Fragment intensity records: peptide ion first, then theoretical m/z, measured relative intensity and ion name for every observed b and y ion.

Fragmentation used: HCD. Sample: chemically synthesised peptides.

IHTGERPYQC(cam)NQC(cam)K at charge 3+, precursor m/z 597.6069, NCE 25
251.150	300	b2
307.143	20	y2
352.198	40	b3
720.311	150	y11(2+)
742.839	10	b12(2+)
770.835	999	y12(2+)
822.854	10	b13(2+)
839.365	30	y13(2+)

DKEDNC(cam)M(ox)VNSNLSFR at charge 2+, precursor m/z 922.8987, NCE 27
175.119	280	y1
244.129	240	b2
322.187	200	y2
373.172	320	b3
409.219	589	y3
488.199	490	b4
522.303	250	y4
602.242	140	b5
636.346	240	y5
679.303	60	y11(2+)
723.378	509	y6
762.272	80	b6
801.338	100	y13(2+)
837.421	999	y7
865.385	569	y14(2+)
909.308	130	b7
936.490	529	y8
1008.376	120	b8
1083.525	300	y9
1122.419	90	b9
1243.556	280	y10
1323.494	50	b11
1357.599	410	y11
1436.578	110	b12
1472.626	390	y12
1601.668	250	y13
1670.678	40	b14

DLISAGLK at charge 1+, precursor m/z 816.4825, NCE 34
147.113	280	y1
229.118	589	b2
260.197	190	y2
317.218	679	y3
342.202	310	b3
388.255	539	y4
429.234	170	b4
475.287	999	y5
500.271	40	b5
557.293	430	b6
588.372	280	y6
670.377	70	b7
701.456	120	y7

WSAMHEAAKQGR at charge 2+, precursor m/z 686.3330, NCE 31
175.119	133	y1
232.140	133	y2
274.119	133	b2
345.156	333	b3
360.199	200	y3
448.738	733	y8(2+)
488.294	200	y4
514.259	400	y9(2+)
549.777	733	y10(2+)
559.331	266	y5
593.293	866	y11(2+)
613.255	200	b5
630.368	866	y6
742.298	200	b6
759.411	999	y7
813.335	133	b7
884.372	67	b8
896.470	932	y8
1027.510	266	y9
1098.547	200	y10
1185.579	133	y11

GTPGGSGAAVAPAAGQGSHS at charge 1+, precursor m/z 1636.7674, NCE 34
243.109	80	y2
330.141	40	y3
387.162	110	y4
515.221	30	y5
572.242	220	y6
585.263	10	b8
643.279	230	y7
656.300	40	b9
714.317	70	y8
755.368	30	b10
811.369	999	y9
826.405	50	b11
882.406	440	y10
981.475	80	y11
994.495	10	b13
1052.512	80	y12
1065.532	10	b14
1123.549	20	y13
1180.571	40	y14
1267.603	20	y15
1324.624	20	y16
1381.646	20	y17
1478.698	130	y18
1531.725	20	b19

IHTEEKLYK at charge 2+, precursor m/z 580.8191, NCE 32
147.113	230	y1
251.150	899	b2
310.176	210	y2
352.198	90	b3
423.260	70	y3
507.766	40	b8(2+)
524.277	969	y8(2+)
551.355	70	y4
610.283	40	b5
680.398	80	y5
738.378	50	b6
809.440	160	y6
851.462	60	b7
910.488	999	y7
1014.525	40	b8
1047.547	50	y8